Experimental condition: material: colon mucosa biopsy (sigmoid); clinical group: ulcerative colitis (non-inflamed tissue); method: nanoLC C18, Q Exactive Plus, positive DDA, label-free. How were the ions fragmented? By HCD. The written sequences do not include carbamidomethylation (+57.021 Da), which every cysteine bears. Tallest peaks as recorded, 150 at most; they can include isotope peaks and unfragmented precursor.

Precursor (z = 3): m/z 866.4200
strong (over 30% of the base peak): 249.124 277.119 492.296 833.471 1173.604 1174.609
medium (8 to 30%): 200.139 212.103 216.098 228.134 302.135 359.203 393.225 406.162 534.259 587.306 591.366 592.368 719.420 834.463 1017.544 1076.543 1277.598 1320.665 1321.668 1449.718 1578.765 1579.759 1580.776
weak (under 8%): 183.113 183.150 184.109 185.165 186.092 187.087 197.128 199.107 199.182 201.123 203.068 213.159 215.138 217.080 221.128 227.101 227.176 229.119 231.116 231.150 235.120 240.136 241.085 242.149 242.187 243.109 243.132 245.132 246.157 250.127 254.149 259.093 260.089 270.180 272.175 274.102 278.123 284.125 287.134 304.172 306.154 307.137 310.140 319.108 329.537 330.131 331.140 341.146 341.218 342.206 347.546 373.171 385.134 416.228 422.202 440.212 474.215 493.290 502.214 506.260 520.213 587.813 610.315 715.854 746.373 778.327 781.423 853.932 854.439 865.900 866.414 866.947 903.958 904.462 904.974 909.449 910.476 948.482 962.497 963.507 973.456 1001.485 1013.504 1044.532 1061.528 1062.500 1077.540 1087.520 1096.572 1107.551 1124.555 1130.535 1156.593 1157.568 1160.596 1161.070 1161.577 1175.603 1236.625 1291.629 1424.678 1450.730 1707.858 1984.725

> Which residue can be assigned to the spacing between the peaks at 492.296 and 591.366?
Taking the difference yields 99.070, in agreement with valine (V), residue mass 99.068.

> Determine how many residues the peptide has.
The peptide is 22 residues long.

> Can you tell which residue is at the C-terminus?
It is arginine (R).

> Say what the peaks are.
PN-CO internal (184.11) | VI-CO internal (185.17) | QV-CO internal (200.14) | SD internal (203.07) | PN internal (212.10) | VI internal (213.16) | QV internal (228.13) | EE-H2O internal (241.09) | IK internal (242.19) | NQ internal (243.11) | y2 (246.16) | a2 (249.12) | a2 M+1 (250.13) | EE internal (259.09) | ASD internal (274.10) | b2 (277.12) | b2 M+1 (278.12) | SDV-H2O internal (284.13) | SDV internal (302.14) | EEA internal (330.13) | PNE internal (341.15) | ASDV internal (373.17) | y3 (393.23) | b3 (406.16) | y4 (492.30) | KEEF internal (534.26) | y10²⁺ (587.31) | y10²⁺ M+1 (587.81) | y5 (591.37) | y5 M+1 (592.37) | y6 (719.42) | b7 (778.33) | y7 (833.47) | y14²⁺ (853.93) | y14²⁺ M+1 (854.44) | y15²⁺ (910.48) | y8 (962.50) | y8 M+1 (963.51) | b9-H2O (1001.49) | y9 (1076.54) | y9 M+1 (1077.54) | y19²⁺ (1096.57) | b10-H2O (1130.54) | y10-NH3 (1156.59) | y20²⁺ (1161.07) | y20²⁺ M+1 (1161.58) | y10 (1173.60) | y10 M+1 (1174.61) | y10 M+2 (1175.60) | b11 (1277.60) | y11 (1320.67) | y11 M+1 (1321.67) | b12 (1424.68) | y12 (1449.72) | y12 M+1 (1450.73) | y13 (1578.77) | y13 M+1 (1579.76) | y13 M+2 (1580.78)

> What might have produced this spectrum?
* FEEASDVIKEEFPNENQVVFAR (confident, 99%)